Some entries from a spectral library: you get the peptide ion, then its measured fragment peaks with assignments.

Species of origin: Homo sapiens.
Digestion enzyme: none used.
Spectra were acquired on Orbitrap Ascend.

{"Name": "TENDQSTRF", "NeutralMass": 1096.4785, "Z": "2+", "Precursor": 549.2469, "mz": [112.051, 115.087, 120.081, 129.102, 136.076, 140.071, 148.691, 152.071, 157.134, 168.065, 182.081, 185.092, 189.088, 200.139, 203.103, 210.881, 213.086, 217.083, 218.964, 225.858, 226.083, 227.066, 231.097, 345.142, 366.176, 391.179, 400.071, 423.234, 434.202, 435.720, 466.708, 468.757, 474.267, 484.766, 491.269, 500.275, 508.776, 510.269, 539.780, 540.241, 638.329, 753.353, 763.343, 815.774, 850.371, 867.396, 998.537, 1097.611], "i": [34, 33, 29, 108, 49, 87, 23, 27, 26, 35, 46, 66, 30, 34, 365, 31, 31, 38, 28, 31, 46, 37, 241, 47, 35, 32, 40, 45, 38, 56, 39, 48, 47, 39, 64, 103, 48, 165, 98, 64, 241, 253, 70, 46, 88, 1000, 695, 424], "ion": ["", "", "F immonium", "", "", "", "", "", "", "", "", "", "ST internal", "", "a2", "", "b2-H2O", "", "", "", "", "", "b2", "b3", "", "", "", "y3", "y7²⁺", "", "b8²⁺", "", "", "", "", "", "", "y4", "", "parent-H2O²⁺", "y5", "y6", "", "", "y7-NH3", "y7", "", ""]}
Confidence: firm

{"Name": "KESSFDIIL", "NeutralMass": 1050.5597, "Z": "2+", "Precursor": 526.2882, "mz": [120.081, 129.102, 132.102, 133.086, 136.076, 185.165, 187.108, 199.181, 213.160, 227.176, 240.135, 245.186, 258.145, 350.135, 371.229, 390.203, 437.166, 484.223, 492.227, 495.222, 522.257, 532.243, 550.252, 579.278, 581.275, 608.306, 663.333, 676.296, 678.329, 694.305, 707.371, 725.381, 761.383, 762.372, 771.369, 779.393, 789.378, 807.389, 820.454, 831.430, 838.468, 874.468, 875.456, 892.479, 902.465, 920.473], "i": [31, 31, 101, 18, 45, 80, 19, 34, 23, 18, 11, 91, 10, 10, 12, 12, 27, 24, 14, 21, 13, 14, 25, 29, 15, 42, 13, 36, 150, 340, 50, 15, 13, 13, 28, 73, 99, 1000, 33, 22, 46, 13, 14, 36, 42, 285], "ion": ["F immonium", "", "y1", "", "", "", "", "", "", "y2-H2O", "b2-H2O", "y2", "b2", "SFD internal", "", "", "SSFD internal", "", "", "", "", "", "", "b5", "", "", "", "b6-H2O", "", "b6", "", "", "", "", "", "a7", "b7-H2O", "b7", "", "", "", "", "", "a8", "b8-H2O", "b8"]}
Confidence: firm

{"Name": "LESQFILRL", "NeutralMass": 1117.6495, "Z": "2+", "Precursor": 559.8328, "mz": [110.072, 112.051, 117.055, 120.081, 126.161, 129.102, 132.102, 133.086, 136.076, 137.060, 139.813, 173.129, 177.112, 183.150, 187.144, 195.123, 195.463, 197.129, 199.171, 199.181, 201.124, 210.547, 215.139, 216.097, 219.135, 225.124, 227.176, 229.119, 231.171, 233.165, 239.150, 242.151, 242.187, 243.134, 245.186, 249.160, 265.120, 288.203, 295.168, 338.053, 374.675, 388.673, 401.288, 495.173, 508.786, 514.372, 551.796, 601.801, 633.355, 646.322, 661.441, 679.284, 724.300, 727.380, 761.358, 844.459, 874.438, 876.532, 882.489, 889.420, 893.498, 945.289, 957.553, 959.518, 987.534, 1005.575, 1006.577, 1201.591], "i": [76, 38, 58, 299, 40, 78, 227, 361, 250, 49, 39, 88, 98, 67, 100, 56, 38, 183, 55, 288, 98, 44, 384, 52, 58, 99, 65, 105, 123, 98, 46, 59, 52, 676, 93, 193, 82, 79, 50, 212, 117, 80, 84, 71, 65, 109, 61, 25, 76, 116, 361, 304, 73, 73, 655, 137, 529, 1000, 70, 374, 412, 75, 78, 71, 161, 76, 196, 137], "ion": ["", "", "", "F immonium", "", "", "y1", "", "", "", "", "", "", "", "", "", "", "", "", "", "", "", "a2", "", "", "b2-H2O", "", "", "", "", "", "", "", "b2", "", "", "", "y2", "", "", "", "", "y3", "", "", "y4", "", "", "", "", "y5", "", "", "", "", "", "", "y7", "", "", "", "", "", "", "", "y8", "", ""]}
Confidence: firm

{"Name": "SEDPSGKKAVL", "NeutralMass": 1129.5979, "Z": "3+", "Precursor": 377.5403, "mz": [110.072, 120.081, 125.071, 126.055, 129.102, 130.087, 132.102, 136.076, 143.118, 144.195, 154.050, 156.077, 157.098, 161.494, 171.077, 171.852, 173.092, 185.092, 189.087, 195.077, 199.072, 213.087, 217.082, 217.104, 227.067, 231.170, 245.077, 248.035, 250.104, 272.972, 287.007, 289.006, 332.111, 332.819, 334.708, 351.731, 359.067, 361.066, 370.209, 391.754, 403.665, 421.736, 430.303, 434.242, 436.235, 457.770, 459.263, 461.053, 469.275, 472.289, 484.326, 485.199, 498.298, 553.346, 569.340, 571.356, 615.420, 635.668, 640.415, 668.410, 702.453, 719.339, 781.497, 799.503, 845.778, 866.472, 870.455], "i": [83, 41, 28, 164, 199, 44, 57, 50, 37, 25, 81, 52, 56, 28, 131, 25, 24, 155, 379, 34, 46, 34, 196, 30, 59, 56, 46, 28, 26, 42, 29, 54, 40, 30, 159, 81, 245, 87, 35, 13, 44, 81, 47, 23, 19, 131, 37, 36, 38, 72, 58, 42, 41, 49, 77, 175, 86, 39, 221, 130, 189, 38, 95, 1000, 44, 123, 81], "ion": ["", "", "", "", "", "", "y1", "", "", "", "", "", "", "", "", "", "", "", "a2", "", "b2-H2O", "", "b2", "", "", "y2", "", "", "", "", "", "", "b3", "", "", "y7²⁺", "", "", "PSGK internal", "", "", "", "y4", "", "", "y9²⁺", "", "", "", "", "", "", "", "", "PSGKKA internal", "", "y6", "", "", "", "y7", "", "y8-H2O", "y8", "", "", ""]}
Confidence: firm

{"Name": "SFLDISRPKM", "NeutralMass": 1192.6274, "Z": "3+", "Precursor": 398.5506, "mz": [111.044, 115.076, 118.123, 120.081, 123.081, 125.060, 129.102, 133.086, 135.081, 139.075, 144.081, 147.117, 149.097, 150.058, 162.092, 169.086, 183.113, 187.097, 198.034, 201.124, 207.113, 211.094, 226.155, 227.059, 229.119, 231.123, 233.165, 235.108, 237.112, 239.150, 239.165, 243.031, 245.069, 257.175, 258.115, 264.044, 271.144, 280.202, 282.054, 282.145, 288.695, 290.060, 293.119, 293.139, 305.137, 306.056, 306.074, 308.071, 321.134, 327.124, 335.150, 338.081, 338.171, 339.237, 345.135, 345.168, 352.060, 353.159, 357.224, 362.168, 363.145, 363.178, 363.205, 366.215, 371.110, 375.207, 380.057, 380.128, 380.238, 381.176, 425.113, 449.215, 451.052, 452.243, 466.241, 469.290, 472.253, 487.070, 517.764, 529.095, 531.308, 582.372, 585.329, 600.381, 618.340, 697.404, 715.416, 731.424, 797.367, 810.483, 829.424, 846.451, 861.922, 959.531, 1157.464], "i": [30, 33, 43, 293, 41, 33, 76, 139, 24, 36, 69, 25, 25, 29, 64, 31, 94, 150, 37, 200, 1000, 158, 33, 145, 93, 34, 93, 40, 28, 32, 54, 45, 93, 74, 39, 20, 38, 30, 23, 30, 18, 45, 25, 22, 19, 92, 18, 29, 18, 26, 27, 26, 18, 18, 45, 44, 36, 23, 20, 24, 93, 82, 24, 121, 19, 42, 32, 28, 59, 123, 19, 37, 35, 23, 28, 44, 55, 63, 23, 27, 32, 57, 23, 25, 521, 99, 23, 455, 259, 55, 27, 818, 24, 236, 29], "ion": ["", "", "", "F immonium", "", "", "", "", "", "", "", "", "", "y1", "", "", "IS-H2O internal", "", "", "IS internal", "a2", "", "PK internal", "", "LD internal", "", "", "b2", "", "", "", "", "", "", "", "", "", "", "", "", "", "", "", "", "", "", "", "", "", "", "", "", "", "", "", "", "", "", "ISR internal", "", "", "", "", "y6²⁺", "", "y3", "", "", "", "", "", "", "", "", "", "SRPK internal", "DISR internal", "", "", "", "y4", "", "", "", "y5", "", "", "y6", "", "", "y7-NH3", "y7", "", "y8", ""]}
Confidence: firm